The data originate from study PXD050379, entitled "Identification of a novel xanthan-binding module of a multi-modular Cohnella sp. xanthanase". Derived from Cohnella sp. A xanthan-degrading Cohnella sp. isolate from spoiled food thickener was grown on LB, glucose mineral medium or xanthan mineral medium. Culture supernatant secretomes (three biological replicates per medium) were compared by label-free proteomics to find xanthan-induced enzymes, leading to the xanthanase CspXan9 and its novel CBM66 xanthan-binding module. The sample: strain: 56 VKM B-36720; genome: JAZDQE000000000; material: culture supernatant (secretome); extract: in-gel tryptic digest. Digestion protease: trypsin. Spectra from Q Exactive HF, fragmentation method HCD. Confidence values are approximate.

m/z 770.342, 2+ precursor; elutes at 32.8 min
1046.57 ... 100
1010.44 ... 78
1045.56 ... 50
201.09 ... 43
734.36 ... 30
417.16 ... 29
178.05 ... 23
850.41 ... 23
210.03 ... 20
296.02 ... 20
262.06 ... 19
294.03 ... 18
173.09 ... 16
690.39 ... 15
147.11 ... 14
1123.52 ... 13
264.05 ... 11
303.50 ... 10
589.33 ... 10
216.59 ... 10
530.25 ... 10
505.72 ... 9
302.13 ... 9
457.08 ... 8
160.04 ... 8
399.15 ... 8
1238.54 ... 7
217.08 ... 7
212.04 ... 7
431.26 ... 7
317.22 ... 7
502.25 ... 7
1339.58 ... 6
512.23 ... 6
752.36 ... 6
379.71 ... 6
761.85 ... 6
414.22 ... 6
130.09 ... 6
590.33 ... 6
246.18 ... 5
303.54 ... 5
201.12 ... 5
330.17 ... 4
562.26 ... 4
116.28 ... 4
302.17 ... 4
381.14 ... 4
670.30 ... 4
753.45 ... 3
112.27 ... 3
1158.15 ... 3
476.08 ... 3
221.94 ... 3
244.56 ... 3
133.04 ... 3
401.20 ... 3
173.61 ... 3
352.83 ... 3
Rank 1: AETDIC[Carbamidomethyl]C[Carbamidomethyl]TSANAVK
Match probability: 99%
PTMs: carbamidomethylation on C6 and carbamidomethylation on C7
Monoisotopic mass: 1538.6705 Da
Intensity explained: 42%
Bond coverage: 10 of 13
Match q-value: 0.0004
Measured neutral mass: 1538.669 Da
Peaks accounted for: 147.11 = y1; 246.18 = y2; 317.22 = y3; 431.26 = y4; 589.33 = y6; 850.41 = y8; 1010.44 = y9; 505.72 = y9²⁺; 1123.52 = y10; 562.26 = y10²⁺; 1339.58 = y12; 670.30 = y12²⁺; 201.09 = b2; 302.13 = b3; 417.16 = b4; 530.25 = b5; 130.09 = y1-NH3; 399.15 = b4-H2O; 512.23 = b5-H2O; 173.09 = a2; 217.08 = int(TD); 330.17 = int(TDI); 133.04 = imm C(cam)